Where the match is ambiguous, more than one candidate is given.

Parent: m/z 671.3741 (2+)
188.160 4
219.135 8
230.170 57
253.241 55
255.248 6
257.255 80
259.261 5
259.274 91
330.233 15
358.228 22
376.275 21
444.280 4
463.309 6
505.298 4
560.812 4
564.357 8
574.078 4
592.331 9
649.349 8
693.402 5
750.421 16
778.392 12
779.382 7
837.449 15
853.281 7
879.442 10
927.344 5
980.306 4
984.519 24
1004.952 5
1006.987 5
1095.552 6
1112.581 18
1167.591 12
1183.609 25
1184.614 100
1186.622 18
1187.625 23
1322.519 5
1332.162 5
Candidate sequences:
1. (+229.16)-QFSGETSK(+229.16) 0.99
Mods: a TMT 6/10/11-plex tag on the N-terminus and a TMT 6/10/11-plex tag on K8
Calculated monoisotopic mass: 1340.7342 Da
Mass error: -0.4 ppm
Explained intensity: 31%
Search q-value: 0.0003
Source protein: Uncharacterized protein (MGAL_10B043238, A0A8B6CKL5)
Measured neutral mass: 1340.734 Da
Assignments:
cleaved tag: 230.170
y7: 984.519
b1: 358.228
y1: 376.275
y5: 750.421
a1: 330.233
y6: 837.449
b5: 778.392
b6: 879.442
b3: 592.331
b4: 649.349
y3: 564.357
y2: 463.309
y4: 693.402
b2: 505.298

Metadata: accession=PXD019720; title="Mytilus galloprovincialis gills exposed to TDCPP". Species of origin: Mytilus galloprovincialis. Experimental condition: run type: fraction series; material: gills; mixed conditions: control, solvent control (acetone) and TDCPP 10 µg/L at 7 and 28 days; extract: high pH reversed-phase peptide fraction; fraction: fraction 4. Digested with trypsin. Note that the instrument was LTQ Orbitrap Elite.